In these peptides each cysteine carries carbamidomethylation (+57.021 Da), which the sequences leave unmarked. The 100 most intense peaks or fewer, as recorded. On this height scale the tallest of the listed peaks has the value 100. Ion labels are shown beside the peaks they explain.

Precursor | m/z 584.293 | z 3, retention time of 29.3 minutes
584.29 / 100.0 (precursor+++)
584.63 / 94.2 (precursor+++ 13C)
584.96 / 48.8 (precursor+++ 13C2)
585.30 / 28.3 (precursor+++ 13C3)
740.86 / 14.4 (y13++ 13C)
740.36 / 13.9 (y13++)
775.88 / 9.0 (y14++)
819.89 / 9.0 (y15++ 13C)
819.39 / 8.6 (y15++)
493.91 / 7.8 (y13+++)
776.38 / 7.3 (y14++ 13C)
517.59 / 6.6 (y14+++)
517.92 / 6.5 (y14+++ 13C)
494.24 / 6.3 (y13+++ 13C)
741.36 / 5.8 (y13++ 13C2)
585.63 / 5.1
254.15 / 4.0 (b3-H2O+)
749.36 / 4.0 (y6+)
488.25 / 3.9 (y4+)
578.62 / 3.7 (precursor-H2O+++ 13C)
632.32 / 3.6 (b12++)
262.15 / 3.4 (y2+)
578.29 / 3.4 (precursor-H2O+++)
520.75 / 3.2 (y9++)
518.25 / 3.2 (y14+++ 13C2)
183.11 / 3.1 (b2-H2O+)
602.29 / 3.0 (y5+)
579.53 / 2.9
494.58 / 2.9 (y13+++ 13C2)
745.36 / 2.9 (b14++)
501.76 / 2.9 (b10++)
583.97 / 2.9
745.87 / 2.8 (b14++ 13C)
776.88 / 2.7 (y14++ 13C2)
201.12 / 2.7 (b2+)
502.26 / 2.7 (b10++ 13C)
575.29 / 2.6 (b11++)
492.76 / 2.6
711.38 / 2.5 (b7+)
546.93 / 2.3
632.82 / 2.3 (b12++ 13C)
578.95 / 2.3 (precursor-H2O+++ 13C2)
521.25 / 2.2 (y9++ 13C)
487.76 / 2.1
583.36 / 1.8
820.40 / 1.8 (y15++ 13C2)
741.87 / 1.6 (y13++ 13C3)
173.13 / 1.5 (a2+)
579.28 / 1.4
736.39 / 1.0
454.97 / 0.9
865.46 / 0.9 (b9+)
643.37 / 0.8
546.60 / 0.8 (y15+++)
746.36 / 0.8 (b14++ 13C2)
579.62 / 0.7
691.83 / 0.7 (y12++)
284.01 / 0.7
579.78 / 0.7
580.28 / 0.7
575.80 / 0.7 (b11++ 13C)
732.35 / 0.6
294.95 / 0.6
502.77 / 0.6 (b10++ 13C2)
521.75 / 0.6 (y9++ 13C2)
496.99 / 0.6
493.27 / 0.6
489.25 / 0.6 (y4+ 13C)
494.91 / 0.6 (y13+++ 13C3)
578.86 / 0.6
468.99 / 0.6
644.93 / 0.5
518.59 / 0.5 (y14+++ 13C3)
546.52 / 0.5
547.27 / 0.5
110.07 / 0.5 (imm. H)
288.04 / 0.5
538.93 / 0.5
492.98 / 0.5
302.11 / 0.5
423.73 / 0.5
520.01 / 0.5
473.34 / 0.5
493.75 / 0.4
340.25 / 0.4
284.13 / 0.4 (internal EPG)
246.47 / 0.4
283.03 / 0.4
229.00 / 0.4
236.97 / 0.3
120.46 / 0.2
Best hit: LSAPGREPGHFNPESR
Confidence: 0.99
Other possibilities: none
Mods: none | Formula: C75H115N25O24 | Matched intensity: 92% | Neutral mass: 1749.857 Da | Order not fixed by the main ion series: G5-E7, P8-G9, P13-E14, S15-R16

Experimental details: Taxonomy: Homo sapiens. The fragments were produced by HCD.